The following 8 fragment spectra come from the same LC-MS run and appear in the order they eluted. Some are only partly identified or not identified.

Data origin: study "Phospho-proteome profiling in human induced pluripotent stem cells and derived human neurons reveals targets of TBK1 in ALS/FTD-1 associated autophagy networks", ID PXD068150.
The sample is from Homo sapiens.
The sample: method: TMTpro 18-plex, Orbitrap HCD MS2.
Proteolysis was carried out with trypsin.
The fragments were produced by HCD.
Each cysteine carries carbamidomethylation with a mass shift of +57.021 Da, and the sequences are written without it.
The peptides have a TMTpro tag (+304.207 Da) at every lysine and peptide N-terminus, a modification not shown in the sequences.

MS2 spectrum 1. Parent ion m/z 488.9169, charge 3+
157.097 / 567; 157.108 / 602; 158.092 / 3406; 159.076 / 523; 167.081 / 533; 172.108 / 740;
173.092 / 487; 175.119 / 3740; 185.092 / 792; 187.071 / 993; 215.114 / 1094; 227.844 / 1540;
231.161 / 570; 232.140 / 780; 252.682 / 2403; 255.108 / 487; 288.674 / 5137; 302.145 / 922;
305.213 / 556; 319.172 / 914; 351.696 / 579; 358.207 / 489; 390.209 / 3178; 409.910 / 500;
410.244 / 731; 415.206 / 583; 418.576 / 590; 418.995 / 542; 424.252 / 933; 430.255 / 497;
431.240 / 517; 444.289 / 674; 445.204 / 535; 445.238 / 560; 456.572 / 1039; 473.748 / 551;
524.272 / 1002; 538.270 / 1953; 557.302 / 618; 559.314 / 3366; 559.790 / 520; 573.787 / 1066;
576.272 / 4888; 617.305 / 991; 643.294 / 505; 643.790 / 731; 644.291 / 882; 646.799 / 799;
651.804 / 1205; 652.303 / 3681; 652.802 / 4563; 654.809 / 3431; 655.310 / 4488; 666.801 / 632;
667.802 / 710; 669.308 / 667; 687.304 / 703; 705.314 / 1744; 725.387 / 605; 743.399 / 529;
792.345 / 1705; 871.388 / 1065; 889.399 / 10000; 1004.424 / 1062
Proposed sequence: RDPSEGEASGR - 99%
Backbone bonds with an ion: 10 of 10 | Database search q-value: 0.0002 | Order not shown by the fragments: none
Labelled peaks:
157.097	internal-PS-28
157.108	y(1)-18
158.092	y(1)-17
159.076	internal-AS
167.081	internal-PS-18
175.119	y(1)
185.092	internal-PS
187.071	internal-EG
215.114	y(2)-17
231.161	b(1)^2
232.140	y(2)
288.674	b(2)^2
302.145	y(3)-17
305.213	whole tag
319.172	y(3)
390.209	y(4)
445.204	y(9)^2
445.238	b(5)^2
473.748	b(6)^2
538.270	b(7)^2
559.314	b(2)-17
573.787	b(8)^2
576.272	y(6)
617.305	b(9)^2
687.304	y(7)-18
705.314	y(7)
743.399	b(4)-17
792.345	y(8)
871.388	y(9)-18
889.399	y(9)
1004.424	y(10)

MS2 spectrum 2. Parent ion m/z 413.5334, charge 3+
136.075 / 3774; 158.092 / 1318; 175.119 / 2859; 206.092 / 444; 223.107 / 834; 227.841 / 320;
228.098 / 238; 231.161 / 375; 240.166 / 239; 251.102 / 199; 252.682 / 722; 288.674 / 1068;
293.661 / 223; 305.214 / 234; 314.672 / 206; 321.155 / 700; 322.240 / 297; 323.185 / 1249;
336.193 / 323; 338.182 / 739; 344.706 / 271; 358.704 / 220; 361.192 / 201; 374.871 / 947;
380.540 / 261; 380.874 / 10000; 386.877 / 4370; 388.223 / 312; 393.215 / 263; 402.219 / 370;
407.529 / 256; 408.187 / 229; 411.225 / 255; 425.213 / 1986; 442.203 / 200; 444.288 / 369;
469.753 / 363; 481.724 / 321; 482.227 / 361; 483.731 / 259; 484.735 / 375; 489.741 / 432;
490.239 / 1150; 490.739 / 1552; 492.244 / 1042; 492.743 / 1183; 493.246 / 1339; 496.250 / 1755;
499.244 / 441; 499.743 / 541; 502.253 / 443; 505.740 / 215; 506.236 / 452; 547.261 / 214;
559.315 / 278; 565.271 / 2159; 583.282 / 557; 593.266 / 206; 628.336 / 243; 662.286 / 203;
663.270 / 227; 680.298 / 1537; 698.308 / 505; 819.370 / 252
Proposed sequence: RDS(+79.97)ASYR - 99%
Backbone bonds with an ion: 6 of 6 | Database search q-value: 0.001 | Order not shown by the fragments: none
Labelled peaks:
136.075	imm. Y
158.092	y(1)-17
175.119	y(1)
223.107	internal-SY-28
231.161	b(1)^2
251.102	internal-SY
288.674	b(2)^2
305.214	whole tag
321.155	y(2)-17
323.185	b(3)-98^2
338.182	y(2)
358.704	b(4)-98^2
380.874	p-98^3
402.219	b(5)-98^2
407.529	p-18^3
408.187	y(3)-17
425.213	y(3)
442.203	b(5)-18^2
496.250	y(4)
559.315	b(2)-17
565.271	y(5)-98
680.298	y(6)-98

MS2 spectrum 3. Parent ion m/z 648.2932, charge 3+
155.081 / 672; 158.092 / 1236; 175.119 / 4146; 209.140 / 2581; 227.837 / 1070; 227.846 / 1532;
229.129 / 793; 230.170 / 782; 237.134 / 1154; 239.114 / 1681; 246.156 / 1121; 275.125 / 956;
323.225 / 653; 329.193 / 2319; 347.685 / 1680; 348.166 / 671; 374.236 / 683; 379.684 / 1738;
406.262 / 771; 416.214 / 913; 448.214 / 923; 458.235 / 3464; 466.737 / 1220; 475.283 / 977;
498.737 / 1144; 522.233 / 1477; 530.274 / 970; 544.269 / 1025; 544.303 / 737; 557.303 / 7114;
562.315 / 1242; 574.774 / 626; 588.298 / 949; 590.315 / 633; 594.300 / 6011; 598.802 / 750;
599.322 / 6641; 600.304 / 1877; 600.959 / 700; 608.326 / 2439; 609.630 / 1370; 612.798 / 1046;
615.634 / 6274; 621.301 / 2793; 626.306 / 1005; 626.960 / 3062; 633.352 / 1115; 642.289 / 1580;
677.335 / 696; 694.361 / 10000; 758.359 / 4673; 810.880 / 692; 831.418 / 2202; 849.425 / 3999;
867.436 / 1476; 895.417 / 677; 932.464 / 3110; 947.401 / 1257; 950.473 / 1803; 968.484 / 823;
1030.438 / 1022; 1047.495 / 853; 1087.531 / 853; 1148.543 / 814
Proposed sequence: S(+79.97)TSATDTHHVEM(+15.99)AR - 75%; STS(+79.97)ATDTHHVEM(+15.99)AR - 15%; ST(+79.97)SATDTHHVEM(+15.99)AR - 5%
Labelled peaks for the leading candidate:
158.092	y(1)-17
175.119	y(1)
229.129	y(2)-17
246.156	y(2)
329.193	y(3)-64
347.685	y(6)-64^2
379.684	y(6)^2
416.214	y(7)-64^2
448.214	y(7)^2
458.235	y(4)-64
466.737	y(8)-64^2
475.283	b(2)-98
498.737	y(8)^2
522.233	y(4)
544.269	b(8)-98^2
557.303	y(5)-64
562.315	b(3)-98
612.798	b(9)-98^2
615.634	p-98^3
621.301	y(5)
626.960	p-64^3
633.352	b(4)-98
642.289	y(11)^2
694.361	y(6)-64
758.359	y(6)
831.418	y(7)-64
849.425	b(6)-98
895.417	y(7)
932.464	y(8)-64
947.401	b(6)
950.473	b(7)-98
1030.438	b(7)-18
1047.495	y(9)-64
1087.531	b(8)-98
1148.543	y(10)-64

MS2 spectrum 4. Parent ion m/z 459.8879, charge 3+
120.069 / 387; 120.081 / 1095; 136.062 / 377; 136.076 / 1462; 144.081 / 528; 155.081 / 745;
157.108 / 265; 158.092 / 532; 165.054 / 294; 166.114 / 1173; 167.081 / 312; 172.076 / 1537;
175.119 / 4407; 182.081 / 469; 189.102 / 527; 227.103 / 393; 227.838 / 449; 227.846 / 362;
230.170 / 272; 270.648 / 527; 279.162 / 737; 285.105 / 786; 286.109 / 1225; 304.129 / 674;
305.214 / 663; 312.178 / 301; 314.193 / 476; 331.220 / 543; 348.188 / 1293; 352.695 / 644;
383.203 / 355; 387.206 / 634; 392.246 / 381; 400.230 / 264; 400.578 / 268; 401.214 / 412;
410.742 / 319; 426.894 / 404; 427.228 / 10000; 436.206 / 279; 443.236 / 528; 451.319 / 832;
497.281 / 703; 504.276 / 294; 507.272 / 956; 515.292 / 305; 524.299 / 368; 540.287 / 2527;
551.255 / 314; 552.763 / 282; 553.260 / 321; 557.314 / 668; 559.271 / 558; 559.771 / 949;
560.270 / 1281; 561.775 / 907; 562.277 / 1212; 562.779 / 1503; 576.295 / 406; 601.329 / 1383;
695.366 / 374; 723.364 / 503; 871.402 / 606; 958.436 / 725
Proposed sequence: SDS(+79.97)FPERR - 99%
Backbone bonds with an ion: 6 of 7 | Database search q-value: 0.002 | Order not shown by the fragments: P5-E6
Labelled peaks:
120.081	imm. F
157.108	y(1)-18
158.092	y(1)-17
166.114	y(2)^2
175.119	y(1)
227.103	internal-PE
270.648	y(4)-17^2
279.162	y(4)^2
305.214	whole tag
314.193	y(2)-17
331.220	y(2)
352.695	y(5)^2
383.203	internal-PER
387.206	y(6)-98^2
392.246	b(1)
427.228	p-98^3
443.236	y(3)-17
507.272	b(2)
540.287	y(4)-17
557.314	y(4)
576.295	b(3)-98
723.364	b(4)-98

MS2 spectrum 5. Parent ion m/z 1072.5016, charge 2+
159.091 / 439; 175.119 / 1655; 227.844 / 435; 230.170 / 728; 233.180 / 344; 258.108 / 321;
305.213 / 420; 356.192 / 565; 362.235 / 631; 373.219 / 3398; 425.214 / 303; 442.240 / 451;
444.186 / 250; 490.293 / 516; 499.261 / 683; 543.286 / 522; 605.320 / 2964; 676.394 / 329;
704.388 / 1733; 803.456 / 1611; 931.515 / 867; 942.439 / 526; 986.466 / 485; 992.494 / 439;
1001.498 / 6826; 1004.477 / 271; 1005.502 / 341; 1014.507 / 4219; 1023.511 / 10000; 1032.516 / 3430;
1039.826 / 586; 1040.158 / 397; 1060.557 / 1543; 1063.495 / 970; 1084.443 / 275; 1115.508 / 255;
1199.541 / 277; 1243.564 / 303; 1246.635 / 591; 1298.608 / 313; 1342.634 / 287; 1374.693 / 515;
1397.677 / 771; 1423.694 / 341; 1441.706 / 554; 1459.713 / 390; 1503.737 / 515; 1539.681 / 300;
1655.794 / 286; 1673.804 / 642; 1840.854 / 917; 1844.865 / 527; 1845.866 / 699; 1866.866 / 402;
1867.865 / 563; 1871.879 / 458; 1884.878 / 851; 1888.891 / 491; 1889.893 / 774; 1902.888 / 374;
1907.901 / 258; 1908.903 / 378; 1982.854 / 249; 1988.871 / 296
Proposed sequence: GQDVVQEWQETS(+79.97)PTR - 98%
Backbone bonds with an ion: 12 of 14 | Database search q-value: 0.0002 | Order not shown by the fragments: T11-S12, P13-T14
Labelled peaks:
159.091	imm. W
175.119	y(1)
258.108	internal-QE
305.213	whole tag
356.192	y(3)-17
362.235	b(1)
373.219	y(3)
442.240	y(4)-98
444.186	internal-QEW
490.293	b(2)
543.286	y(5)-98
605.320	b(3)
676.394	a(4)
704.388	b(4)
803.456	b(5)
931.515	b(6)
986.466	y(8)-98
1023.511	p-98^2
1060.557	b(7)
1063.495	p-18^2
1084.443	y(8)
1115.508	y(9)-98
1243.564	y(10)-98
1246.635	b(8)
1342.634	y(11)-98
1374.693	b(9)
1441.706	y(12)-98
1503.737	b(10)
1539.681	y(12)
1673.804	b(12)-98

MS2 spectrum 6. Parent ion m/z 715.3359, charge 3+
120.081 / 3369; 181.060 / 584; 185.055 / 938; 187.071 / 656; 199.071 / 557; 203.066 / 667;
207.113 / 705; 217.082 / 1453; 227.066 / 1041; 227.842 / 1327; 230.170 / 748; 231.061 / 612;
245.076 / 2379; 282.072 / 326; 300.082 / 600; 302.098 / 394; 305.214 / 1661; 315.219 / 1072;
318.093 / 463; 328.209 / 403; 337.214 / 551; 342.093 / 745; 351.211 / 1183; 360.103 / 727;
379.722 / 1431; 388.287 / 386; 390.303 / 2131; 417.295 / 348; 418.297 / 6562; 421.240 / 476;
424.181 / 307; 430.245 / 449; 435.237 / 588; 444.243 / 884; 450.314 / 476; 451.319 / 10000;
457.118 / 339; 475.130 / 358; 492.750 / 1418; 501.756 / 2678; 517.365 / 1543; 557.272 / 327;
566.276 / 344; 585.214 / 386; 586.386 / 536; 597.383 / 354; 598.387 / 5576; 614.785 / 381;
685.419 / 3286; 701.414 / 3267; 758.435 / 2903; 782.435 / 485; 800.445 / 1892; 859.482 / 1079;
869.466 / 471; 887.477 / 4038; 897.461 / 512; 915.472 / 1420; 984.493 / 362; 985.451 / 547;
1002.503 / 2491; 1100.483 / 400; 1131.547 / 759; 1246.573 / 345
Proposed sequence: IVS(+79.97)DGEDEDDSFK - 99%
Backbone bonds with an ion: 9 of 12 | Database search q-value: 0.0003 | Order not shown by the fragments: S3-E6
Labelled peaks:
120.081	imm. F
185.055	internal-DS-18
187.071	internal-GE
203.066	internal-DS
217.082	internal-ED-28
227.066	internal-ED-18
231.061	internal-DD
245.076	internal-ED
300.082	internal-DDS-18
302.098	internal-DGE
305.214	whole tag
318.093	internal-DDS
342.093	internal-DED-18
360.103	internal-DED
390.303	a(1)
418.297	b(1)
451.319	y(1)
475.130	internal-DEDD
517.365	b(2)
586.386	b(3)-98
598.387	y(2)
685.419	y(3)
701.414	b(4)-98
758.435	b(5)-98
782.435	y(4)-18
800.445	y(4)
887.477	b(6)-98
897.461	y(5)-18
915.472	y(5)
985.451	b(6)
1002.503	b(7)-98
1100.483	b(7)
1131.547	b(8)-98
1246.573	b(9)-98

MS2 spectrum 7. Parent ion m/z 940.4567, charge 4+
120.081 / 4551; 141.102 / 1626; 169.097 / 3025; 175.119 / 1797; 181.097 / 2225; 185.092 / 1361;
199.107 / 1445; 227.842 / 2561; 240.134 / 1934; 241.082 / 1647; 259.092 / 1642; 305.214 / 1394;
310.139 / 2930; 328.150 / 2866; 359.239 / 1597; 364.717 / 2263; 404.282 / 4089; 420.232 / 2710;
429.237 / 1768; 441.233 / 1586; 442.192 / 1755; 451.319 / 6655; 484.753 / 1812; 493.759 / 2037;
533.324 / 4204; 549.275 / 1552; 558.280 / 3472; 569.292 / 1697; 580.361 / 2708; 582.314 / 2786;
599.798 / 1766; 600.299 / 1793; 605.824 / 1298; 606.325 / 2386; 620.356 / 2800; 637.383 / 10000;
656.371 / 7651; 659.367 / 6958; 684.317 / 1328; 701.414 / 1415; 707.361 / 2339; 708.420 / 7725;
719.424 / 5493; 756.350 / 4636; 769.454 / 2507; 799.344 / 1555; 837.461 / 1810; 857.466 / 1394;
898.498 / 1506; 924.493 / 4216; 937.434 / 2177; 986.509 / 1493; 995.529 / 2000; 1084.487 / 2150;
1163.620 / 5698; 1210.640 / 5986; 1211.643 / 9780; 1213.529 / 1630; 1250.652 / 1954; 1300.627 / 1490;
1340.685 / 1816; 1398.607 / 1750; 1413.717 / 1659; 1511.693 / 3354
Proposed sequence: VEGS(+79.97)PTEEANLPTELQDNSLSPAASEAGEK - 99%
Backbone bonds with an ion: 15 of 29 | Order not shown by the fragments: G3-E7, A9-N10, P12-L20, P22-A23
Labelled peaks:
141.102	internal-PA-28
169.097	internal-PA
181.097	internal-PT-18
185.092	internal-SP
199.107	internal-PT
240.134	internal-PAA
241.082	internal-EE-18
259.092	internal-EE
305.214	whole tag
310.139	internal-PTE-18
328.150	internal-PTE
404.282	b(1)
441.233	internal-LPTE
451.319	y(1)
533.324	b(2)
569.292	internal-PTELQ
580.361	y(2)
582.314	y(9)^2
620.356	y(3)-17
637.383	y(3)
659.367	b(4)-98
684.317	internal-PTELQD
708.420	y(4)
837.461	y(5)
857.466	b(6)-98
924.493	y(6)
937.434	b(6)-18
986.509	b(7)-98
995.529	y(7)
1084.487	b(7)
1163.620	y(9)
1213.529	b(8)
1250.652	y(10)
1300.627	b(10)-98
1398.607	b(10)
1413.717	b(11)-98
1511.693	b(11)

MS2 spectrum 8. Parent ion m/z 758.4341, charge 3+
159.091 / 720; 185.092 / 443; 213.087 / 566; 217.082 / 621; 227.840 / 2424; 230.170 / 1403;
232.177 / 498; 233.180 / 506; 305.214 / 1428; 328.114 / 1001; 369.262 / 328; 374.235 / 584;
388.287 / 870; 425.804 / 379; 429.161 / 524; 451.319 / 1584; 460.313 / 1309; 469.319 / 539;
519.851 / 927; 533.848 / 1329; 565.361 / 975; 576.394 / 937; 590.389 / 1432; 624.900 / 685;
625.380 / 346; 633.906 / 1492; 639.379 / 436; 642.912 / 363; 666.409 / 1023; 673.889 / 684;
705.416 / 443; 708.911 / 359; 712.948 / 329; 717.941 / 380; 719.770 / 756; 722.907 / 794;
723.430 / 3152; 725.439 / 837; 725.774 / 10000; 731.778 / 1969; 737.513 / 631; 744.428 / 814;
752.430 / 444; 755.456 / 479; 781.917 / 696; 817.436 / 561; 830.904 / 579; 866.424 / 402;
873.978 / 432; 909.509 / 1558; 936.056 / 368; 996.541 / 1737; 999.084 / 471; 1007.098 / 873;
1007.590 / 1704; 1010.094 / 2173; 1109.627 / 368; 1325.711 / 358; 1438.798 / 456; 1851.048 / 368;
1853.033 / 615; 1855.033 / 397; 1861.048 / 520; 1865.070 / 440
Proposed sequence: KLS(+79.97)FLSWGTNK - 99%
Backbone bonds with an ion: 9 of 10 | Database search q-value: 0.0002 | Order not shown by the fragments: S3-F4
Labelled peaks:
159.091	imm. W
305.214	whole tag
369.262	b(1)^2
425.804	b(2)^2
451.319	y(1)
460.313	b(3)-98^2
533.848	b(4)-98^2
565.361	y(2)
590.389	b(5)-98^2
633.906	b(6)-98^2
639.379	b(5)^2
666.409	y(3)
673.889	b(6)-18^2
705.416	y(4)-18
723.430	y(4)
725.774	p-98^3
737.513	b(1)
752.430	p-18^3
755.456	b(8)-98^2
909.509	y(5)
996.541	y(6)
1109.627	y(7)
1325.711	y(9)-98
1438.798	y(10)-98